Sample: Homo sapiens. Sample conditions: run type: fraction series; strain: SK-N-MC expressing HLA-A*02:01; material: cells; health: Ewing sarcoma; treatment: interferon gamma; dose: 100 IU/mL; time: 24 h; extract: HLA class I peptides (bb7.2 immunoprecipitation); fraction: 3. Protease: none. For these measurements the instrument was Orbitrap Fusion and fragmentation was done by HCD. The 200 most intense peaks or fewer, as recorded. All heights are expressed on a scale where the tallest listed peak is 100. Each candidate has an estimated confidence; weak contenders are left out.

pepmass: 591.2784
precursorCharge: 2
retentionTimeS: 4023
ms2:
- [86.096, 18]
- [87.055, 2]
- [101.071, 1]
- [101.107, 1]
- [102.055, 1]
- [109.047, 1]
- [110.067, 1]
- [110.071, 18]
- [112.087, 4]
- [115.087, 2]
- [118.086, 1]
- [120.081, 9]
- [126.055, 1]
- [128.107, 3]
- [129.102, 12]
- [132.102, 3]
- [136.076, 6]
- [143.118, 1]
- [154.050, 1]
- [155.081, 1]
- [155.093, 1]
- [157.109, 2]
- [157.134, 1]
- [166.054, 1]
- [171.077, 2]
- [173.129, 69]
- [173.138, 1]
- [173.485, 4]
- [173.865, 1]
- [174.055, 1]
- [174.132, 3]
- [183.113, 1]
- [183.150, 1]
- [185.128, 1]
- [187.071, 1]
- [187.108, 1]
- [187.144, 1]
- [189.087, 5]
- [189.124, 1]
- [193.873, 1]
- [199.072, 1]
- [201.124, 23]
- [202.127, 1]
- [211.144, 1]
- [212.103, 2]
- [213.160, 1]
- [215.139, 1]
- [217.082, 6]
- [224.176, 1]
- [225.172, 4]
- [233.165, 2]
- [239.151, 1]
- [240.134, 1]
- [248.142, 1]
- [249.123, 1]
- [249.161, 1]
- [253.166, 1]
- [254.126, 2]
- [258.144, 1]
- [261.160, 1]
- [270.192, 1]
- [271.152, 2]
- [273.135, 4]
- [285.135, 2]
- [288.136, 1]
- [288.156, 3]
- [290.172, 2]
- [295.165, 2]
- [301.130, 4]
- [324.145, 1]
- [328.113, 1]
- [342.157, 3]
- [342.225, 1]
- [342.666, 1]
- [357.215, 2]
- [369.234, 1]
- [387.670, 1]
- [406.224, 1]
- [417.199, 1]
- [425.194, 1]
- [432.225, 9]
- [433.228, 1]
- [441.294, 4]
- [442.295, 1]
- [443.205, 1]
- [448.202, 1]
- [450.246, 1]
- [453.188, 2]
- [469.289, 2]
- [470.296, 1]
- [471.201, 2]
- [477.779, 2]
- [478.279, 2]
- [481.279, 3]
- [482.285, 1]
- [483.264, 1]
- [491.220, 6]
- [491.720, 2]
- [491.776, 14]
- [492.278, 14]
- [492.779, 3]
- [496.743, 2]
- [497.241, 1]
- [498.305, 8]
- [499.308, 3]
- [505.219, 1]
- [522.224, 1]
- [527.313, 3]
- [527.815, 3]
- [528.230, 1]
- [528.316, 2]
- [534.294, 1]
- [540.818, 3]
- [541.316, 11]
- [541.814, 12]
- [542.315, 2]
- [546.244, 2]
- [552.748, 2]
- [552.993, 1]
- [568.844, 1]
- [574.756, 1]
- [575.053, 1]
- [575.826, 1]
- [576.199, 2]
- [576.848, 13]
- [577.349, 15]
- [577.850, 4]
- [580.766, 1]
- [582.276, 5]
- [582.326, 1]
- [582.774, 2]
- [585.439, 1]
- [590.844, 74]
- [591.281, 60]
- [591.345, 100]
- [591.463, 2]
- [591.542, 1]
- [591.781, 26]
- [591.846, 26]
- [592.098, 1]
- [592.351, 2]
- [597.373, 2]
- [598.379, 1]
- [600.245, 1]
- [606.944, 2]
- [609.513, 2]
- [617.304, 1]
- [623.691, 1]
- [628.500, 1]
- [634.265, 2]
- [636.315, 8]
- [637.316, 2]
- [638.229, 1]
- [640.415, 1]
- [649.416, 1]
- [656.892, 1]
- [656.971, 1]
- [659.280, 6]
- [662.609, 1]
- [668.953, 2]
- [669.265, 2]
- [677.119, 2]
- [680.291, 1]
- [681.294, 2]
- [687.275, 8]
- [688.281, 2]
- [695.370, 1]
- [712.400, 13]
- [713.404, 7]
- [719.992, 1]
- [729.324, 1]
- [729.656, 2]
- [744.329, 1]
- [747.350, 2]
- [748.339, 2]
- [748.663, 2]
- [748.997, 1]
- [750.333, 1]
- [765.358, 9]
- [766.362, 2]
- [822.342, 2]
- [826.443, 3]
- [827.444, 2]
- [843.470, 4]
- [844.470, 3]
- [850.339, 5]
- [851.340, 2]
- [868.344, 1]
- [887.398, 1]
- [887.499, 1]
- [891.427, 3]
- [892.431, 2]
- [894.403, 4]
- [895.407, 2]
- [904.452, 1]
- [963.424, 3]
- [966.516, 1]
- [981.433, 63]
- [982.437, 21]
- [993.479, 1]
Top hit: SISEEGFHYL, 0.99
Modified residues: none; Calculated monoisotopic mass: 1180.5401 Da; Precursor error: +1.9 ppm; Cleavages seen: 7 of 9; Measured neutral mass: 1180.542 Da; Stretches of unproven order: S1-I2, G6-F7
Annotation: 173.13 [a2] | 981.43 [y8] | 591.28 [p++] | 201.12 [b2] | 982.44 [y8 isotope] | 110.07 [immonium H] | 86.10 [immonium L/I] | 432.23 [y3] | 765.36 [y6] | 120.08 [immonium F] | 636.32 [y5] | 136.08 [immonium Y] | 217.08 [internal SE] | 491.22 [y8++] | 189.09 [internal SE-CO] | 582.28 [p-H2O++] | 894.40 [y7] | 301.13 [internal HY] | 273.14 [internal HY-CO] | 132.10 [y1] | 288.16 [b3] | 963.42 [y8-H2O] | 342.16 [internal GFH] | 582.77 [p-H2O++ isotope] | 747.35 [y6-H2O] | 546.24 [b5] | 285.14 [internal FH] | 295.17 [y2] | 491.72 [y8++ isotope] | 766.36 [y6 isotope] | 895.41 [y7 isotope] | 471.20 [internal EGFH] | 637.32 [y5 isotope] | 433.23 [y3 isotope] | 887.40 [b8] | 202.13 [b2 isotope] | 102.06 [immonium E] | 528.23 [b5-H2O] | 750.33 [b7] | 183.11 [b2-H2O] | 199.07 [internal SE-H2O] | 417.20 [b4] | 187.07 [internal EG] | 505.22 [internal GFHY] | 448.20 [internal FHY]